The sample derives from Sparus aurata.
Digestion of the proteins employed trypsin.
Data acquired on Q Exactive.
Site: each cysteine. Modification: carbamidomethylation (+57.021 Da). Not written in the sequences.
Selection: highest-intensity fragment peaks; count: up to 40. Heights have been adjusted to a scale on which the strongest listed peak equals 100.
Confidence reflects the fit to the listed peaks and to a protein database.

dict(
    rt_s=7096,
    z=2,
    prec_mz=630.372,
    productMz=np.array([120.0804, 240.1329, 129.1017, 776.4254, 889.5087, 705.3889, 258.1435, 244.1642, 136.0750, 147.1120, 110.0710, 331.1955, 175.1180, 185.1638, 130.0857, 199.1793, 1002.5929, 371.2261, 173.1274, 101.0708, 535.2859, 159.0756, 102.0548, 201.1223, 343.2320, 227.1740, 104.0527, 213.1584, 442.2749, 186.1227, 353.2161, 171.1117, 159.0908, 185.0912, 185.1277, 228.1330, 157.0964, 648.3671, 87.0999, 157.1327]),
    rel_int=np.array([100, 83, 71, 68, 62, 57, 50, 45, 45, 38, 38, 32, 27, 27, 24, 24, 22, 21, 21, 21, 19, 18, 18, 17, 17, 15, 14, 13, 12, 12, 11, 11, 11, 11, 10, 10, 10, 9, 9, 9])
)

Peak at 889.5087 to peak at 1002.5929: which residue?
That is a gap of 113.0842, so it matches leucine or isoleucine (L/I) (residue mass 113.0841).

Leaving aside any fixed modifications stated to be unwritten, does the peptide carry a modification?
No, there is none to report.

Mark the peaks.
m/z 120.08: imm. F
m/z 240.13: b3-H2O
m/z 129.10: y1-H2O
m/z 776.43: y8
m/z 889.51: y9
m/z 705.39: y7
m/z 258.14: b3
m/z 244.16: y2
m/z 147.11: y1
m/z 331.20: y3
m/z 185.16: internal-VI-CO
m/z 130.09: y1-NH3
m/z 199.18: internal-IL-CO
m/z 1002.59: y10
m/z 371.23: b4
m/z 535.29: y5
m/z 159.08: b2
m/z 343.23: a4
m/z 227.17: internal-IL
m/z 213.16: internal-VI
m/z 353.22: b4-H2O
m/z 171.11: internal-GL
m/z 185.09: internal-SP
m/z 185.13: internal-LA
m/z 228.13: internal-GLG
m/z 157.10: internal-SP-CO
m/z 648.37: y6
m/z 157.13: internal-LA-CO

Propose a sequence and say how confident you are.
ASVILAGLGFSPK
Certainty: firm
Other contenders: n/a

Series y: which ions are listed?
y1, y2, y3, y5, y6, y7, y8, y9 and y10.